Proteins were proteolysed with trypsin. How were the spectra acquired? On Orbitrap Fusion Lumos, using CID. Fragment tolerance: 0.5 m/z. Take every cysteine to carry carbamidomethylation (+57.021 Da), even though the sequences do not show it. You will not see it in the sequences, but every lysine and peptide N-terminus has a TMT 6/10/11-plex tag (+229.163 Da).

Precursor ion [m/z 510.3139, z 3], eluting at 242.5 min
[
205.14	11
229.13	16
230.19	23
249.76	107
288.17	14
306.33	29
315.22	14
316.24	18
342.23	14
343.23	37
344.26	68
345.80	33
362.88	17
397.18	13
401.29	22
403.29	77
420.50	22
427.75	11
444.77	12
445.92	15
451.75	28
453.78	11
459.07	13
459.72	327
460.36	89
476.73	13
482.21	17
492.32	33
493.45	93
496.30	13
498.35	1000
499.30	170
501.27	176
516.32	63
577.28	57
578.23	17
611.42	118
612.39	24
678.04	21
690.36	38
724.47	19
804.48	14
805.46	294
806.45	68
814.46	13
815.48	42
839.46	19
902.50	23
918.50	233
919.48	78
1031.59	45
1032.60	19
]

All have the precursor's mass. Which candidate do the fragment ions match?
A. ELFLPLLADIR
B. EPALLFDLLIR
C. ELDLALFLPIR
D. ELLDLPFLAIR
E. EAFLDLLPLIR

It is E, EAFLDLLPLIR.

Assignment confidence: confident
Fragment matches:
* 401.29 = y3
* 498.35 = y4
* 249.76 = y4++
* 611.42 = y5
* 306.33 = y5++
* 724.47 = y6
* 420.50 = y7++
* 577.28 = b3
* 690.36 = b4
* 805.46 = b5
* 403.29 = b5++
* 918.50 = b6
* 459.72 = b6++
* 1031.59 = b7
* 516.32 = b7++
* 678.04 = b10++
* 499.30 = y4 isotope
* 578.23 = b3 isotope
* 806.45 = b5 isotope
* 919.48 = b6 isotope
* 1032.60 = b7 isotope